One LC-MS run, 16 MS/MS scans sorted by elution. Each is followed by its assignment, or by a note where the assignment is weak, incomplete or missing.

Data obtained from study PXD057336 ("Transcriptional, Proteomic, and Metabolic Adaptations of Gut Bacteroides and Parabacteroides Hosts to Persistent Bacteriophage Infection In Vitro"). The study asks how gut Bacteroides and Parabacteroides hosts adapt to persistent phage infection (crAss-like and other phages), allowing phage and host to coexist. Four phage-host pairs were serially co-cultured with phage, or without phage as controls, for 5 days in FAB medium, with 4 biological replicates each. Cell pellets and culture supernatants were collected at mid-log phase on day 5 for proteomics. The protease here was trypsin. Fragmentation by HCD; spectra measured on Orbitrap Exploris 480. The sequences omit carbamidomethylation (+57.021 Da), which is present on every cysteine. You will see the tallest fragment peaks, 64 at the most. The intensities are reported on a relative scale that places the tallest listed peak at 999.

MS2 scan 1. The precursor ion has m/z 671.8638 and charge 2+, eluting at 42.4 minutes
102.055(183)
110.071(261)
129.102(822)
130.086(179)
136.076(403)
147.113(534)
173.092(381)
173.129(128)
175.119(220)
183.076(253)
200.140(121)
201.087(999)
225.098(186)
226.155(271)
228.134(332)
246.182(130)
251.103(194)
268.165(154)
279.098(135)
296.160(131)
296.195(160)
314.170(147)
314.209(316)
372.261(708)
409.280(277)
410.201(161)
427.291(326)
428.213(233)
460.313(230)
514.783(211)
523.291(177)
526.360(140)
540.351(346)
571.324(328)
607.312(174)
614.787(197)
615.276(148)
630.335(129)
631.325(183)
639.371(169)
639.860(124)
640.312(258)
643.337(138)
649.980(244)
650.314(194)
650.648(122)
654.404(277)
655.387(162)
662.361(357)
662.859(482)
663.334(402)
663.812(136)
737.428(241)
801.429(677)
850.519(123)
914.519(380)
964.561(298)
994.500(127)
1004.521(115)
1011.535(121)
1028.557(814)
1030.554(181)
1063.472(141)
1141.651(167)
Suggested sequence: EAINIM[Oxidation]NPAPKK at M+1
Estimated probability: 99%
Annotation: 102.055 (a(1)) | 129.102 (y(1)-H2O) | 130.086 (y(1)-NH3) | 147.113 (y(1)) | 173.092 (a(2)) | 183.076 (b(2)-H2O) | 200.140 (internal IN-CO) | 201.087 (b(2)) | 226.155 (internal PK) | 228.134 (internal IN) | 296.160 (b(3)-H2O) | 314.170 (b(3)) | 372.261 (y(3)) | 410.201 (b(4)-H2O) | 428.213 (b(4)) | 514.783 (y(9) 2+) | 523.291 (b(5)-H2O) | 540.351 (y(5)) | 571.324 (y(10) 2+) | 662.361 (prec-H2O 2+) | 662.859 (prec-NH3 2+) | 737.428 (y(7)-CH4SO) | 801.429 (y(7)) | 850.519 (y(8)-CH4SO) | 914.519 (y(8)) | 964.561 (y(9)-CH4SO) | 1011.535 (y(9)-NH3) | 1028.557 (y(9)) | 1141.651 (y(10))

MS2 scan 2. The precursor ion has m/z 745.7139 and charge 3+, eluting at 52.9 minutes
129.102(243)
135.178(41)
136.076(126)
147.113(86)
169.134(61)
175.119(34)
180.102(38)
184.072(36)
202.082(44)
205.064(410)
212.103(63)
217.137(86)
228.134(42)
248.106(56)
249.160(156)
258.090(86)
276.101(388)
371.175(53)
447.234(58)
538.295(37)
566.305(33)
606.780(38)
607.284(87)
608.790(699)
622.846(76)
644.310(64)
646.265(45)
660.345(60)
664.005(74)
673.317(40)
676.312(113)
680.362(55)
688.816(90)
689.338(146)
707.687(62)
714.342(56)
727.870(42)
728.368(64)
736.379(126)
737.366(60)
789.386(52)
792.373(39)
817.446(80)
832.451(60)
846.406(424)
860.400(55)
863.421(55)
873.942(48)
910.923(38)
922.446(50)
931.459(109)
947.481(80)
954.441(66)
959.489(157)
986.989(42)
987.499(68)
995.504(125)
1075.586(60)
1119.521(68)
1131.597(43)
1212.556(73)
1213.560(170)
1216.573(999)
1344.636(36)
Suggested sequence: IMKDGQNQMLKDGVLSETAR at M+1
Estimated probability: 85%
Annotation: 175.119 (y(1)) | 217.137 (a(2)) | 538.295 (y(10) 2+) | 660.345 (y(12) 2+) | 664.005 (y(18) 3+) | 707.687 (y(19) 3+) | 832.451 (y(8)) | 873.942 (y(16) 2+) | 922.446 (y(17)-H2O 2+) | 931.459 (y(17) 2+) | 947.481 (y(9)) | 986.989 (y(18)-NH3 2+) | 987.499 (y(18)-NH3 2+ isotope) | 995.504 (y(18) 2+) | 1075.586 (y(10))

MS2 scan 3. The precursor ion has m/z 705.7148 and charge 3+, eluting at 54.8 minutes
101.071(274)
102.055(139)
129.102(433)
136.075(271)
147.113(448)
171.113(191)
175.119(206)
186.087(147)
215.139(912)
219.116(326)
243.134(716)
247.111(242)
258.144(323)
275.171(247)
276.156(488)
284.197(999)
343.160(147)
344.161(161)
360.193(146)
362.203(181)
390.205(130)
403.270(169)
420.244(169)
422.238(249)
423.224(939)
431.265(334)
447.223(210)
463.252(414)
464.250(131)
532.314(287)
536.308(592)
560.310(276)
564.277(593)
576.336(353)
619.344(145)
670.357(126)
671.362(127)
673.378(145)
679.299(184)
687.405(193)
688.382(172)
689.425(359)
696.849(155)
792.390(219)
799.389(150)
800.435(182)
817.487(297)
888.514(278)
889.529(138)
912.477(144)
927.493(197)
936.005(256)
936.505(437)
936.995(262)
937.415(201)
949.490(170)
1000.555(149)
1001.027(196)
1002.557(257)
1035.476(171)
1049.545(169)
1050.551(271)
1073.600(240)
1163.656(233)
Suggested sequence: IEANNKELQANAQLITSQK at M+2
Estimated probability: 98%
Annotation: 101.071 (immonium Q) | 102.055 (immonium E) | 129.102 (y(1)-H2O) | 147.113 (y(1)) | 215.139 (a(2)) | 243.134 (b(2)) | 258.144 (y(2)-NH3) | 275.171 (y(2)) | 362.203 (y(3)) | 463.252 (y(4)) | 576.336 (y(5)) | 670.357 (b(6)) | 671.362 (b(6) isotope) | 689.425 (y(6)) | 799.389 (b(7)) | 817.487 (y(7)) | 888.514 (y(8)) | 912.477 (b(8)) | 927.493 (y(17)-NH3 2+) | 936.005 (y(17) 2+) | 936.505 (y(17) 2+ isotope) | 1002.557 (y(9)) | 1073.600 (y(10))

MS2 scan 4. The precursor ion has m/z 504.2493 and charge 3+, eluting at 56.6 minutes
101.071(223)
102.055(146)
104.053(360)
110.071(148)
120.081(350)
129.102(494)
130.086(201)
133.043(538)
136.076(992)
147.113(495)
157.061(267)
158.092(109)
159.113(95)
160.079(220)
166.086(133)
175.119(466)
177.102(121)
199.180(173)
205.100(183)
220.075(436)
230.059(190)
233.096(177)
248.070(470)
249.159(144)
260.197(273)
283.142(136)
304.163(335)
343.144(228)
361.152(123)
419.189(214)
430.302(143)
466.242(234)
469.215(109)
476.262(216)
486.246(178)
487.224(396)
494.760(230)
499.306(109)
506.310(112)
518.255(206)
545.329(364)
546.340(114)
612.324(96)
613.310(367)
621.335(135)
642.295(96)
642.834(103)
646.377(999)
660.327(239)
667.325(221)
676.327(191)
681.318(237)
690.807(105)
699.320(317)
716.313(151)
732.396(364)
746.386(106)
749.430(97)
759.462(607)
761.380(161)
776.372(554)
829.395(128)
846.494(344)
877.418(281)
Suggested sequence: GFNHPYIYVDER at M+1
Estimated probability: 90%
Annotation: 102.055 (immonium E) | 110.071 (immonium H) | 120.081 (immonium F) | 136.076 (immonium Y) | 158.092 (y(1)-NH3) | 175.119 (y(1)) | 177.102 (a(2)) | 205.100 (b(2)) | 304.163 (y(2)) | 419.189 (y(3)) | 518.255 (y(4)) | 681.318 (y(5)) | 716.313 (b(6)) | 829.395 (b(7))

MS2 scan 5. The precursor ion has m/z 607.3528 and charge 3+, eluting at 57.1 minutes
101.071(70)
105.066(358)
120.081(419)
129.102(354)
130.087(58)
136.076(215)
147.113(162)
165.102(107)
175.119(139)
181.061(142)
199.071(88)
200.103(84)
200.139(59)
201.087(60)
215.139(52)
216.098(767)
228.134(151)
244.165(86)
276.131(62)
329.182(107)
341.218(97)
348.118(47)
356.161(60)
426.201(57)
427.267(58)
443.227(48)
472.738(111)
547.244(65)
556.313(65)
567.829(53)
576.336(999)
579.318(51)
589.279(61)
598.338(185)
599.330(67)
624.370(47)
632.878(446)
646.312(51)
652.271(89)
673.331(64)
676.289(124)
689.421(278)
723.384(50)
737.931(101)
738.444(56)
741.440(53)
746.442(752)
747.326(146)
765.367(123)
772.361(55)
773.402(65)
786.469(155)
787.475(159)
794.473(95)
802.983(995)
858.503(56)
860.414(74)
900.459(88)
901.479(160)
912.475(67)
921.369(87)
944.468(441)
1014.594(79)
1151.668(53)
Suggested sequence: SQLNLLPQGKPEALRR
Estimated probability: 90%
Annotation: 101.071 (immonium Q) | 175.119 (y(1)) | 199.071 (b(2)-NH3) | 200.139 (internal LN-CO) | 201.087 (internal EA) | 216.098 (b(2)) | 228.134 (internal LN) | 329.182 (b(3)) | 341.218 (internal LNL) | 426.201 (b(4)-NH3) | 443.227 (b(4)) | 556.313 (b(5)) | 567.829 (y(10)-NH3 2+) | 576.336 (y(10) 2+) | 624.370 (y(11)-NH3 2+) | 632.878 (y(11) 2+) | 689.421 (y(12) 2+) | 737.931 (y(13)-NH3 2+) | 741.440 (y(6)) | 746.442 (y(13) 2+) | 794.473 (y(14)-NH3 2+) | 802.983 (y(14) 2+) | 858.503 (y(15)-NH3 2+) | 1151.668 (y(10))

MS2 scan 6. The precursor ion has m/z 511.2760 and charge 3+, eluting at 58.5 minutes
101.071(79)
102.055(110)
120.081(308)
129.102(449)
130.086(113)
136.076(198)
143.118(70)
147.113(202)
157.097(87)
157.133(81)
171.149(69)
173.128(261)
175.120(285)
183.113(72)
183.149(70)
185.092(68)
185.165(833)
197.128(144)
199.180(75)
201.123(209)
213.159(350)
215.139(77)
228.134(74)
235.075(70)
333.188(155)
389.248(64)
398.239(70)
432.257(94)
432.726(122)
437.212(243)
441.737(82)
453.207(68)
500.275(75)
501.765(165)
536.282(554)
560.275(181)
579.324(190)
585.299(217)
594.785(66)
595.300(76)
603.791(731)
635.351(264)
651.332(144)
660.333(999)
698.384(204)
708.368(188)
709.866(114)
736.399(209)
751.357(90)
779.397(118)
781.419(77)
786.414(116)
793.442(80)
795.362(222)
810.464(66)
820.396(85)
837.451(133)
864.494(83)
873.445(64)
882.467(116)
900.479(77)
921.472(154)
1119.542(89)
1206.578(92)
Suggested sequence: LVLSAD[Dehydrated]DKEFVGTR
Estimated probability: 45%
Runners-up: LVLSADD[Dehydrated]KEFVGTR (45%)
Annotation, taking the likeliest candidate: 102.055 (immonium E) | 120.081 (immonium F) | 129.102 (internal VG-CO) | 157.097 (internal VG) | 173.128 (internal LS-CO) | 175.120 (y(1)) | 183.113 (internal LS-H2O) | 185.165 (a(2)) | 201.123 (internal LS) | 213.159 (b(2)) | 333.188 (y(3)) | 432.257 (y(4)) | 560.275 (y(10) 2+) | 579.324 (y(5)) | 594.785 (y(11)-H2O 2+) | 603.791 (y(11) 2+) | 651.332 (y(12)-H2O 2+) | 660.333 (y(12) 2+) | 708.368 (y(6)) | 709.866 (y(13) 2+) | 1119.542 (y(10)) | 1206.578 (y(11))

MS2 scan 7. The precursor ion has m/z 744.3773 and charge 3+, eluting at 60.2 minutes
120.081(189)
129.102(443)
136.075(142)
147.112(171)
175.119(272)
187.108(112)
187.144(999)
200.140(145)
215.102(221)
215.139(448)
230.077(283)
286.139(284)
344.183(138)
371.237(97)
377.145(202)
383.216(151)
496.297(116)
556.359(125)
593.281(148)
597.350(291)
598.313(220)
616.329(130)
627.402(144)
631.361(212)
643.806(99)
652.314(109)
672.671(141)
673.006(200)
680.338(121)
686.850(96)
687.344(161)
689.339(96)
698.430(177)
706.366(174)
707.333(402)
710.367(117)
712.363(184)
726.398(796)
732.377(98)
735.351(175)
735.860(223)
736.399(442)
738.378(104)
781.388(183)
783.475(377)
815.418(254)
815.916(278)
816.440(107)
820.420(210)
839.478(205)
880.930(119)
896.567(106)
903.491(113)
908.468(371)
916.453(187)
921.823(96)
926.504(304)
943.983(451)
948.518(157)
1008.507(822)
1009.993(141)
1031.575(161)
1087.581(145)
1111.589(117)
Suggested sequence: VDALAMKEEDTTSLETLHAR at M+1
Estimated probability: 99%
Annotation: 175.119 (y(1)) | 187.108 (a(2)) | 215.102 (b(2)) | 286.139 (b(3)) | 344.183 (internal LET) | 383.216 (y(3)) | 496.297 (y(4)) | 593.281 (b(11)-H2O 2+) | 597.350 (y(5)) | 643.806 (b(12)-H2O 2+) | 672.671 (y(18) 3+) | 673.006 (y(18) 3+ isotope) | 686.850 (y(12) 2+) | 712.363 (b(7)-NH3) | 726.398 (y(6)) | 815.418 (y(14) 2+) | 815.916 (y(14) 2+ isotope) | 839.478 (y(7)) | 880.930 (y(15) 2+) | 916.453 (y(16) 2+) | 926.504 (y(8)) | 1008.507 (y(18) 2+) | 1111.589 (y(10)-NH3)

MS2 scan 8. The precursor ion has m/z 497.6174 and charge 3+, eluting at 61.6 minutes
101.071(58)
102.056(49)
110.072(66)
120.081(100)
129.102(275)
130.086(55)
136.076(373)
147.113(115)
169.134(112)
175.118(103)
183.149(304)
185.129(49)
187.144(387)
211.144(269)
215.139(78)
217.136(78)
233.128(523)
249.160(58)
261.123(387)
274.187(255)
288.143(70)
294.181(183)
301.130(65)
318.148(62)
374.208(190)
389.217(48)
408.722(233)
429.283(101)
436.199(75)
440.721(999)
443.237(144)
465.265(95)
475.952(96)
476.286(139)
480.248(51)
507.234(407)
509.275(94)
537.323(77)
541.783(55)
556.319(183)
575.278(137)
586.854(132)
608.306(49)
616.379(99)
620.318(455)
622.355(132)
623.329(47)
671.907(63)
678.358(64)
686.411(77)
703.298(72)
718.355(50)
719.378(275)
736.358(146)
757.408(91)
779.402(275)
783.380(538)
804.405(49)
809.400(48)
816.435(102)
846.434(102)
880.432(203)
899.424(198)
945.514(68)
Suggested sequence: M[Oxidation]GIVTDIKEALRK at M+1
Estimated probability: 65%
Annotation: 102.056 (immonium E) | 129.102 (y(1)-H2O) | 130.086 (y(1)-NH3) | 147.113 (y(1)) | 318.148 (b(3)) | 429.283 (y(7) 2+) | 475.952 (prec-CH4SO 3+) | 476.286 (prec-CH4SO 3+ isotope) | 537.323 (y(9) 2+) | 586.854 (y(10) 2+) | 616.379 (y(5)) | 671.907 (y(12) 2+)

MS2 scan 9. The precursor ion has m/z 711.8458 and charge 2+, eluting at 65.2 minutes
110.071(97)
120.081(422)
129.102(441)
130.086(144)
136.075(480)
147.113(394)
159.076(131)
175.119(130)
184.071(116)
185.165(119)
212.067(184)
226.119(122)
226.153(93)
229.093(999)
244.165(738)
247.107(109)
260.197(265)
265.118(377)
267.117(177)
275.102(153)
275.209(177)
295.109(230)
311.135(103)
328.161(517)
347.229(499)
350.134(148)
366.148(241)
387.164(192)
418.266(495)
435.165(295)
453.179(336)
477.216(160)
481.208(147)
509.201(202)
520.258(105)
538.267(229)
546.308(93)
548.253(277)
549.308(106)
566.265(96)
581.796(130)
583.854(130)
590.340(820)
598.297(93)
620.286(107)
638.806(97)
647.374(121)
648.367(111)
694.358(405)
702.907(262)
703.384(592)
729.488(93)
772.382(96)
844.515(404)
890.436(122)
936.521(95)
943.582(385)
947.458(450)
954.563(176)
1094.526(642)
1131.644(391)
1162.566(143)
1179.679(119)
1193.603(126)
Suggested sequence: NNVFGGGETWNVK at M+1
Estimated probability: 99%
Annotation: 120.081 (immonium F) | 129.102 (y(1)-H2O) | 130.086 (y(1)-NH3) | 147.113 (y(1)) | 212.067 (b(2)-NH3) | 229.093 (b(2)) | 311.135 (b(3)-NH3) | 328.161 (b(3)) | 546.308 (y(4)) | 890.436 (y(8)) | 947.458 (y(9)) | 1094.526 (y(10)) | 1193.603 (y(11))

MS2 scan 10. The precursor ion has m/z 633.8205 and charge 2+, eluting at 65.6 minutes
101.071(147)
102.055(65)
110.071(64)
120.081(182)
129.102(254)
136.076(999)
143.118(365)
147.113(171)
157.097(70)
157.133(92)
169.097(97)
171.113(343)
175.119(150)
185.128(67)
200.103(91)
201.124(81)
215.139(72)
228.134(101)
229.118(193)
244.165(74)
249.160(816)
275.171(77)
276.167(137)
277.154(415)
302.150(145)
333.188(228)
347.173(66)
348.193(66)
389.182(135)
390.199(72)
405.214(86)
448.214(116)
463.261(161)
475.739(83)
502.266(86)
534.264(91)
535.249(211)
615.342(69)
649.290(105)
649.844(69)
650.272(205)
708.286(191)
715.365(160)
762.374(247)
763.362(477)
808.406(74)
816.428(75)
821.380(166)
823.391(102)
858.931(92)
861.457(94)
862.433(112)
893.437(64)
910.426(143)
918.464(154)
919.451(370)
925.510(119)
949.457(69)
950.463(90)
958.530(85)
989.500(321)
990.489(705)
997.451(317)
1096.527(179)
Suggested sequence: YLAGVLDSN[Deamidated]ASR
Estimated probability: 99%
Annotation: 129.102 (internal GV-CO) | 136.076 (immonium Y) | 157.097 (internal GV) | 157.133 (internal LA-CO) | 175.119 (y(1)) | 185.128 (internal LA) | 201.124 (internal LD-CO) | 228.134 (internal AGV) | 229.118 (internal LD) | 249.160 (a(2)) | 277.154 (b(2)) | 333.188 (y(3)) | 348.193 (b(3)) | 405.214 (b(4)) | 448.214 (y(4)) | 535.249 (y(5)) | 650.272 (y(6)) | 763.362 (y(7)) | 862.433 (y(8)) | 919.451 (y(9)) | 990.489 (y(10))

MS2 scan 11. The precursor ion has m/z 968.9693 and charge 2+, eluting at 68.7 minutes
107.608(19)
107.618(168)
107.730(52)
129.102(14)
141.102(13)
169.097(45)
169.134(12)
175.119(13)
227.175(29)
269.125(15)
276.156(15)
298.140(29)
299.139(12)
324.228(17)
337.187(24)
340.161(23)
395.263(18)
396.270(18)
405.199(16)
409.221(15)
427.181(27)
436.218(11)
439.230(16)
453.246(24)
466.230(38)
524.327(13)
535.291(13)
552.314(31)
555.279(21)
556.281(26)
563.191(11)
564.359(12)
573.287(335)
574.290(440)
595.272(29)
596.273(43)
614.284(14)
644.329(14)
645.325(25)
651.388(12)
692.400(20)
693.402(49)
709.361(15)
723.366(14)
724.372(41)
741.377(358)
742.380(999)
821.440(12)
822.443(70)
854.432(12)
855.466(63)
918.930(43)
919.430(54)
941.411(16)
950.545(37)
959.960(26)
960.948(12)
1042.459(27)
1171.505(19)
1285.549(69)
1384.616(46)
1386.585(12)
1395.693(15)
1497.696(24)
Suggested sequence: VPGNALVNETSAQMDAYR at M+1
Estimated probability: 90%
Annotation: 169.134 (a(2)) | 175.119 (y(1)) | 409.221 (y(3)) | 439.230 (b(5)) | 535.291 (b(6)-NH3) | 552.314 (b(6)) | 651.388 (b(7)) | 918.930 (y(17) 2+) | 919.430 (y(17) 2+ isotope) | 941.411 (y(8)) | 959.960 (prec-NH3 2+) | 1042.459 (y(9)) | 1171.505 (y(10)) | 1285.549 (y(11)) | 1384.616 (y(12)) | 1497.696 (y(13))

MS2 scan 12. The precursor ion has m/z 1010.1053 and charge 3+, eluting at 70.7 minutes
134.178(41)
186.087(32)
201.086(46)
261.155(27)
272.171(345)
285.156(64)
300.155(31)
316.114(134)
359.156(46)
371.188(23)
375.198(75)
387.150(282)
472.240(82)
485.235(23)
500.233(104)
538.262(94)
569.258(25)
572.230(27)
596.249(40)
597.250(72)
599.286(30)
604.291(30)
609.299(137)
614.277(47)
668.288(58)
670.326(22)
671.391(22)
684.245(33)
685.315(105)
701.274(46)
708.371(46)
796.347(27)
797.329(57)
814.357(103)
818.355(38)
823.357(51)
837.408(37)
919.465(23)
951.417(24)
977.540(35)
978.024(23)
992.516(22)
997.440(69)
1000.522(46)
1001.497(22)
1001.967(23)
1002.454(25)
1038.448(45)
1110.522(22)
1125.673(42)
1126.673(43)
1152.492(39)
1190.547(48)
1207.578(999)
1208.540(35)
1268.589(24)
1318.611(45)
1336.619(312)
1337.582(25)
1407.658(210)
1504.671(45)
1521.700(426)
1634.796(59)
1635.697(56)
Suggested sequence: TDANGHPLLDSFNNTDYNSQSDYADPR at M+1
Estimated probability: 80%
Annotation: 272.171 (y(2)) | 823.357 (y(7)) | 919.465 (b(9)) | 951.417 (y(8)) | 1038.448 (y(9)) | 1152.492 (y(10)) | 1268.589 (b(12))

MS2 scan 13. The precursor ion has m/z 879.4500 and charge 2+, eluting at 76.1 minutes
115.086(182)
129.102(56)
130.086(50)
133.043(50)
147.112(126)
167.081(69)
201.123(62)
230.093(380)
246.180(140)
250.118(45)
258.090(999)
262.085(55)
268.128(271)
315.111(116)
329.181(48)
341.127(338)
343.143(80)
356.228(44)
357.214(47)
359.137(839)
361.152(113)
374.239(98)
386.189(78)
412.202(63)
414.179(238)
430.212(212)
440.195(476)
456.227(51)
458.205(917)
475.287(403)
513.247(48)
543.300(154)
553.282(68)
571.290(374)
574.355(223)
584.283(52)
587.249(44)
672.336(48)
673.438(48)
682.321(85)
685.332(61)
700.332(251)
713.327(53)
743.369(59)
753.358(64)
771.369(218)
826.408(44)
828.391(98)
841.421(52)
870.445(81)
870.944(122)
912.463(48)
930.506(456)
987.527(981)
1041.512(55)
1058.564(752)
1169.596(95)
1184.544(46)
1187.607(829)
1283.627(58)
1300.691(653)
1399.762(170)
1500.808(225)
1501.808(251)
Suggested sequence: PCTVIEAGPCVVTQVK
Estimated probability: 99%
Annotation: 129.102 (y(1)-H2O) | 130.086 (y(1)-NH3) | 133.043 (immonium C(cam)) | 147.112 (y(1)) | 201.123 (internal TV) | 230.093 (a(2)) | 246.180 (y(2)) | 258.090 (b(2)) | 262.085 (internal CT) | 315.111 (internal GPC) | 329.181 (internal VTQ) | 341.127 (b(3)-H2O) | 343.143 (internal CTV-H2O) | 356.228 (y(3)-H2O) | 357.214 (y(3)-NH3) | 359.137 (b(3)) | 361.152 (internal CTV) | 374.239 (y(3)) | 414.179 (internal GPCV) | 430.212 (a(4)) | 440.195 (b(4)-H2O) | 456.227 (internal PCVV) | 458.205 (b(4)) | 475.287 (y(4)) | 553.282 (b(5)-H2O) | 571.290 (b(5)) | 574.355 (y(5)) | 672.336 (a(6)) | 682.321 (b(6)-H2O) | 685.332 (internal PCVVTQ) | 700.332 (b(6)) | 743.369 (a(7)) | 753.358 (b(7)-H2O) | 771.369 (b(7)) | 828.391 (b(8)) | 870.445 (prec-H2O 2+) | 870.944 (prec-H2O 2+ isotope) | 930.506 (y(8)) | 987.527 (y(9)) | 1058.564 (y(10)) | 1169.596 (y(11)-H2O) | 1184.544 (b(11)) | 1187.607 (y(11)) | 1300.691 (y(12)) | 1399.762 (y(13)) | 1500.808 (y(14)) | 1501.808 (y(14) isotope)

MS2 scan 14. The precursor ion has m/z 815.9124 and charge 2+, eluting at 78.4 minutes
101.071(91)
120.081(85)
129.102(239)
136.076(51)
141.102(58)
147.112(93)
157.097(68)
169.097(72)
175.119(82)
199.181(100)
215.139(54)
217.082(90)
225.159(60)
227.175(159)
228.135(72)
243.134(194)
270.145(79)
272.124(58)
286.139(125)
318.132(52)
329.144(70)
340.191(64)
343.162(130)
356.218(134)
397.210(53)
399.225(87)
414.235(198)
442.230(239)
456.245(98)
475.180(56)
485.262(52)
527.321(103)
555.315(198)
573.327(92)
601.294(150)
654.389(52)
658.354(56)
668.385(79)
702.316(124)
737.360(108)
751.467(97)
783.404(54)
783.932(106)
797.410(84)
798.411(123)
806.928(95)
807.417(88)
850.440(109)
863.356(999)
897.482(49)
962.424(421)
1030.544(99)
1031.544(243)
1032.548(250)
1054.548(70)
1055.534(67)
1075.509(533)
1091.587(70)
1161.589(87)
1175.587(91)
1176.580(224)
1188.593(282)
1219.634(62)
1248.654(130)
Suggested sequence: GVDGLIIVPCENSEK at M+1
Estimated probability: 99%
Annotation: 129.102 (a(2)) | 147.112 (y(1)) | 157.097 (b(2)) | 199.181 (internal LI-CO) | 217.082 (internal SE) | 227.175 (internal LI) | 272.124 (b(3)) | 286.139 (internal DGL) | 329.144 (b(4)) | 399.225 (internal DGLI) | 414.235 (a(5)) | 442.230 (b(5)) | 527.321 (a(6)) | 555.315 (b(6)) | 737.360 (y(13) 2+) | 863.356 (y(7)) | 962.424 (y(8)) | 1075.509 (y(9)) | 1188.593 (y(10))

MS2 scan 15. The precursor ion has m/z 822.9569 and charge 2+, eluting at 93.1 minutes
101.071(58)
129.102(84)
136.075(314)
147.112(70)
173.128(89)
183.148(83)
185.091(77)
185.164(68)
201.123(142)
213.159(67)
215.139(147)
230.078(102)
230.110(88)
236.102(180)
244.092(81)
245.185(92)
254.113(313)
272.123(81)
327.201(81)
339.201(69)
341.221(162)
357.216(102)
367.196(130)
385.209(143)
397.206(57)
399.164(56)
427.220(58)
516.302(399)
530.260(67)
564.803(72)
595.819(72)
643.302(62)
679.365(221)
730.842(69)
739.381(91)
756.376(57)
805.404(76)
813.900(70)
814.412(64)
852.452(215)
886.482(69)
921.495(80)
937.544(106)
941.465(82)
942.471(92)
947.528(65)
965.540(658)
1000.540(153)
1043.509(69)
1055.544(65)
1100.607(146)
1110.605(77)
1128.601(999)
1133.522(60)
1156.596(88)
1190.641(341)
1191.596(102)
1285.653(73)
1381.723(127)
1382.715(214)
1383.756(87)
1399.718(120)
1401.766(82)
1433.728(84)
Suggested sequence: EIPRNEIIYPSSII at M+1
Estimated probability: 90%
Annotation: 136.075 (immonium Y) | 173.128 (internal SI-CO) | 185.091 (internal PS) | 201.123 (internal SI) | 215.139 (a(2)) | 244.092 (internal NE) | 245.185 (y(2)) | 254.113 (internal PSS-H2O) | 272.123 (internal PSS) | 385.209 (internal PSSI) | 516.302 (y(5)) | 564.803 (b(9) 2+) | 679.365 (y(6)) | 739.381 (b(6)) | 852.452 (b(7)) | 937.544 (a(8)) | 947.528 (b(8)-H2O) | 965.540 (b(8)) | 1100.607 (a(9)) | 1128.601 (b(9)) | 1381.723 (b(12)-H2O) | 1382.715 (b(12)-H2O isotope) | 1383.756 (y(12)-H2O) | 1399.718 (b(12)) | 1401.766 (y(12))

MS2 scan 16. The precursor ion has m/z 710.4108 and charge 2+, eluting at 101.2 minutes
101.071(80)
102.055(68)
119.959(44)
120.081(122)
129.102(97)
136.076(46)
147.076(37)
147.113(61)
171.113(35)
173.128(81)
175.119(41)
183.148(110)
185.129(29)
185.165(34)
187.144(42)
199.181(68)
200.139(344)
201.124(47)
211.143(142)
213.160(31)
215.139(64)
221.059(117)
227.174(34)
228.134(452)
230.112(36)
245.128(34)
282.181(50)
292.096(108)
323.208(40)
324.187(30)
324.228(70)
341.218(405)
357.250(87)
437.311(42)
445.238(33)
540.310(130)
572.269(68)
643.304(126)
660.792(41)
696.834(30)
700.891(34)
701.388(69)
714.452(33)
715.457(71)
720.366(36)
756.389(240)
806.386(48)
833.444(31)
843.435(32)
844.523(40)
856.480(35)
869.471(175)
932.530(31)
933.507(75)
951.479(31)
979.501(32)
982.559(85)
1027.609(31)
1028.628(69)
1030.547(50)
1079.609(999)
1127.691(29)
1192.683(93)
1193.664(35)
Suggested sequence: NLLPLIIAN[Ammonia-loss]GGVDK
Estimated probability: 70%
Annotation: 129.102 (y(1)-H2O) | 147.113 (y(1)) | 183.148 (internal LP-CO) | 185.129 (internal IA) | 199.181 (internal LL-CO) | 200.139 (a(2)) | 211.143 (internal LP) | 227.174 (internal LL) | 228.134 (b(2)) | 323.208 (b(3)-H2O) | 324.187 (b(3)-NH3) | 324.228 (internal LLP) | 341.218 (b(3)) | 437.311 (internal LLPL) | 540.310 (y(11) 2+) | 572.269 (y(6)) | 643.304 (y(7)) | 756.389 (y(8)) | 869.471 (y(9)) | 982.559 (y(10)) | 1079.609 (y(11)) | 1192.683 (y(12))